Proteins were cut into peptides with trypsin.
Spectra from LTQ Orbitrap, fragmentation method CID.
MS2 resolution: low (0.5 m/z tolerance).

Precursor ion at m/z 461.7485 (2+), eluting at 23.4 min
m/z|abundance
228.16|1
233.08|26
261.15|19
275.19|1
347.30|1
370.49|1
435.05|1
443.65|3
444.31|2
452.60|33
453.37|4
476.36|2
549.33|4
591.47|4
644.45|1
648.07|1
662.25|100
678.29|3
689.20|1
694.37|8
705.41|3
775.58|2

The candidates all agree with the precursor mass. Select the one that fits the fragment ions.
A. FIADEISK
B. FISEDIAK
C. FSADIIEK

A, peptide FIADEISK. The b and y ions that match come to 7 for A, 4 for B and 1 for C.

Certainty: near certain
Peak annotations: y3+ = 347.30, y5+ = 591.47, y6+ = 662.25, b2+ = 261.15, a2+ = 233.08, parent-H2O++ = 452.60